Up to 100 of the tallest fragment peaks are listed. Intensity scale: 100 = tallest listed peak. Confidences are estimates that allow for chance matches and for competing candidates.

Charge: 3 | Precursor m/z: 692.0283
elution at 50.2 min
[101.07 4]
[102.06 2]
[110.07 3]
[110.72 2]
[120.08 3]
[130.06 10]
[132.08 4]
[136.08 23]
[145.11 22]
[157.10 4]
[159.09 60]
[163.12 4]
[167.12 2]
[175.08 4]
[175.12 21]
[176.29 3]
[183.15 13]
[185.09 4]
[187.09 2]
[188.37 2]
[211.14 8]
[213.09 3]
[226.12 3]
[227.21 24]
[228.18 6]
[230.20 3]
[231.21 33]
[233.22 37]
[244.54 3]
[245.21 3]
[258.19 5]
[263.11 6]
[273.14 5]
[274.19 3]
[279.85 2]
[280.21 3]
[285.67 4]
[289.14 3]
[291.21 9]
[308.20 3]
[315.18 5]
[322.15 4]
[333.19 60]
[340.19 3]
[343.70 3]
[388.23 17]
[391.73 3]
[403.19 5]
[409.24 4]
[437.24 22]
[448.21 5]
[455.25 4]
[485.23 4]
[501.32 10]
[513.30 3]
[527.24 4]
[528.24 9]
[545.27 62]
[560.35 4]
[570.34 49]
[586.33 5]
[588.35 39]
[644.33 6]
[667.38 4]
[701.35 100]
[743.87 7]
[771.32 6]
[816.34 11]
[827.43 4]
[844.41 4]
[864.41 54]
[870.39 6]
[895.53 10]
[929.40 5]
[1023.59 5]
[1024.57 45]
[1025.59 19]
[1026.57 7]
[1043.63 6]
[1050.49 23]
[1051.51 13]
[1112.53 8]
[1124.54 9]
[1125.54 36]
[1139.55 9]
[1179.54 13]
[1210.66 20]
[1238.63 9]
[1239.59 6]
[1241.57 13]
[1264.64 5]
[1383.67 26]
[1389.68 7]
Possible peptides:
1. K(itraq4)DISPPLEWYGVPDGTR: 99%
Calculated monoisotopic mass: 2073.0653 Da
Intensity explained: 64%
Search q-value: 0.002
Peaks accounted for: 701.35 -> y7; 545.27 -> y5; 333.19 -> y3; 159.09 -> Imm-W; 864.41 -> y8; 570.34 -> b4-H2O; 1024.57 -> b8; 588.35 -> b4; 1050.49 -> y9; 136.08 -> Imm-Y; 145.11 -> cleaved tag; 437.24 -> int PPLE; 175.12 -> y1; 1210.66 -> b9; 388.23 -> b2; 183.15 -> int PL-CO; 1179.54 -> y10; 895.53 -> b7; 501.32 -> b3; 528.24 -> y5-NH3; 211.14 -> int PL; 743.87 -> y13++; 1389.68 -> y12; 644.33 -> y6; 315.18 -> y3-H2O; 448.21 -> y4; 273.14 -> y5++; 560.35 -> a4; 667.38 -> b5-H2O; 157.10 -> int GV; 185.09 -> int SP; 285.67 -> b4-H2O++; 391.73 -> b6++; 308.20 -> int PPL; 213.09 -> int PD; 245.21 -> a1; 102.06 -> Imm-E

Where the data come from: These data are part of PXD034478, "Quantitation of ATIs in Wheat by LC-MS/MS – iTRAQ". Species in the dataset: Triticum aestivum and Triticum turgidum subsp. durum. Sample conditions: material: wholemeal flour (grain); extract: total extractable protein (50% 1-propanol, Tris-HCl, DTT), tryptic peptides; itraq mix: control cultivar (114, 116) and ATI-silenced line (115, 117). The enzyme used for digestion was trypsin. MS/MS acquired on Q Exactive HF.